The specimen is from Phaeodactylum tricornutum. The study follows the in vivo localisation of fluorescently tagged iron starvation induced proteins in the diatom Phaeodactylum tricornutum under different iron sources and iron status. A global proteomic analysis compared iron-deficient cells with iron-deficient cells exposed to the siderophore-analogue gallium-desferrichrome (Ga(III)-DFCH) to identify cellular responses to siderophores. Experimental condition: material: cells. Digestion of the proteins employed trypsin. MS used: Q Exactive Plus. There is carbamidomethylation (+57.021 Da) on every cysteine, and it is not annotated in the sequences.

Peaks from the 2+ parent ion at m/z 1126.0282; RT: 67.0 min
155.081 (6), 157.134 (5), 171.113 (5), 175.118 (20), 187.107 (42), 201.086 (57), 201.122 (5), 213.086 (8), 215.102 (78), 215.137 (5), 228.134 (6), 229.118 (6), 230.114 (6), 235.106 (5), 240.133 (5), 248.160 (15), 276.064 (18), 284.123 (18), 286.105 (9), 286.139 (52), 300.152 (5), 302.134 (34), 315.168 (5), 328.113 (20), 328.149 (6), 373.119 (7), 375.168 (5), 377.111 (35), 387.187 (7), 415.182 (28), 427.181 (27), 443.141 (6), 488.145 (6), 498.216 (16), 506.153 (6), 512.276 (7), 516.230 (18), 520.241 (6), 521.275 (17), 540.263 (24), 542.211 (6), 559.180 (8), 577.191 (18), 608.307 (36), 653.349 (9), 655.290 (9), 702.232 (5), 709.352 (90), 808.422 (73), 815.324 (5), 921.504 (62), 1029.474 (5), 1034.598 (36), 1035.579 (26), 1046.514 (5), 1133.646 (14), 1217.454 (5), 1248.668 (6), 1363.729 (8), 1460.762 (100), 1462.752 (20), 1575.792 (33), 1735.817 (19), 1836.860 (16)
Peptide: DVAETCDPDDVIIVTSCLTK
Probability: 0.99
Elemental formula: C93H155N23O37S2
Error: +1.0 ppm
Cleavages seen: 16 of 19
Assignments: 248.16 -> y2; 521.28 -> y4; 608.31 -> y5; 709.35 -> y6; 808.42 -> y7; 921.50 -> y8; 1034.60 -> y9; 1133.65 -> y10; 1248.67 -> y11; 1363.73 -> y12; 1460.76 -> y13; 1575.79 -> y14; 1735.82 -> y15; 1836.86 -> y16; 215.10 -> b2; 286.14 -> b3; 415.18 -> b4; 516.23 -> b5; 1217.45 -> b11; 498.22 -> b5-H2O; 187.11 -> a2; 387.19 -> a4; 171.11 -> internal VA; 201.09 -> internal AE; 201.12 -> internal VT; 213.09 -> internal DP; 215.14 -> internal LT; 276.06 -> internal CD; 284.12 -> internal AET-H2O; 300.15 -> internal VAE; 302.13 -> internal AET; 328.11 -> internal DPD; 373.12 -> internal CDP; 375.17 -> internal CLT; 377.11 -> internal TCD; 427.18 -> internal PDDV; 443.14 -> internal DPDD; 488.15 -> internal CDPD; 506.15 -> internal ETCD; 540.26 -> internal PDDVI; 653.35 -> internal PDDVII